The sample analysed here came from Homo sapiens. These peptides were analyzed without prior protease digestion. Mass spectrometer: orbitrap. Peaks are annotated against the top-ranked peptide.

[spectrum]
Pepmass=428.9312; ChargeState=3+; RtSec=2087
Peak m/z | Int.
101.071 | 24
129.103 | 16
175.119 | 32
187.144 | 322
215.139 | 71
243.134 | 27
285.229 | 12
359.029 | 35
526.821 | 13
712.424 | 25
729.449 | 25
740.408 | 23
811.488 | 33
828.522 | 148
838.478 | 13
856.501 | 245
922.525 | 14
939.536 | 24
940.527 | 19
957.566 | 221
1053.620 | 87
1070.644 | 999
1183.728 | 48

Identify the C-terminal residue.
Arginine, symbol R.

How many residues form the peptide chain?
11 residues long.

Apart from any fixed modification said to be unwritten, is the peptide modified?
No.

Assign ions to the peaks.
y1 +R at 175.119, y6 at 729.449, y7 +V at 828.522, y8 +E at 957.566, y9 +I at 1070.644, y10 +I at 1183.728, b2 +TI at 215.139, y6-NH3 at 712.424, y7-NH3 at 811.488, y8-NH3 at 940.527, y9-NH3 at 1053.620, y9-H2O++ at 526.821, a2 at 187.144, internal-IE at 243.134

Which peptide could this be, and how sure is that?
TIIEVNGKRVR
How sure: near certain

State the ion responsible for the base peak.
m/z: 1070.644 | Ion: y9 | Description: the last 9 residues (IEVNGKRVR), charge 1+

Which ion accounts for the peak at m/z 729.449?
That's y6 at m/z 729.449, in other words the last 6 residues (NGKRVR), charge 1+.